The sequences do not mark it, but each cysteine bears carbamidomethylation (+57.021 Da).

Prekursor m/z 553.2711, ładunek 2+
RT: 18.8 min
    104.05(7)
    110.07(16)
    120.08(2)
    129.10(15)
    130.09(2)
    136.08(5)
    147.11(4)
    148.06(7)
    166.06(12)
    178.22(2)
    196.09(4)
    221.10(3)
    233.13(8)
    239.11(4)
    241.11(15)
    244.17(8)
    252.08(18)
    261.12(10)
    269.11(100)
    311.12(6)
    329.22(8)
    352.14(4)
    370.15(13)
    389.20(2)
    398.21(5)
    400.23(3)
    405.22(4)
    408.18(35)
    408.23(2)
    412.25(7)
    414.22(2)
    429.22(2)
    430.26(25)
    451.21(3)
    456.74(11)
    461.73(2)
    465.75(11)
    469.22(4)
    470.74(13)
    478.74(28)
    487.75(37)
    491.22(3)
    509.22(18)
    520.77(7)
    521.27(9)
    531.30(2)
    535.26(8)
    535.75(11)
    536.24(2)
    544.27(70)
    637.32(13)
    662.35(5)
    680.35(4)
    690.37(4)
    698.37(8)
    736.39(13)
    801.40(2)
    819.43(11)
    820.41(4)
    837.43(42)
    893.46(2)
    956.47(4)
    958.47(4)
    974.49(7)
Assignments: 148.06 (y1 +E), 311.12 (y2 +Y), 408.18 (y3 +P), 509.22 (y4 +T), 637.32 (y5 +K), 736.39 (y6 +V), 837.43 (y7 +T), 974.49 (y8 +H), 487.75 (y8 2+), 269.11 (b2 +MH), 370.15 (b3 +T), 469.22 (b4 +V), 698.37 (b6 +KT), 398.21 (b7 2+ +P), 491.22 (y4-H2O), 819.43 (y7-H2O), 820.41 (y7-NH3), 956.47 (y8-H2O), 478.74 (y8-H2O 2+), 352.14 (b3-H2O), 451.21 (b4-H2O), 680.35 (b6-H2O), 389.20 (b7-H2O 2+), 470.74 (b8-H2O 2+), 241.11 (a2), 544.27 (prec-H2O 2+), 221.10 (HT-H2O internal), 233.13 (PY-CO internal), 239.11 (HT internal), 261.12 (PY internal), 329.22 (TVK internal), 430.26 (TVKT internal), 104.05 (imm. M), 110.07 (imm. H), 136.08 (imm. Y)
Possible peptides:
- MHTVKTPYE: 99%
Chemical formula: C49H76N12O15S
Monoisotopic mass: 1104.5274 Da
Error: +0.2 ppm
Peptide ends: one end was not made by the enzyme

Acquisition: Sample details: run type: standard; material: synthetic tryptic peptide pool. Precursors were fragmented using HCD; instrument: Orbitrap Fusion ETD. Sample: chemically synthesised peptides.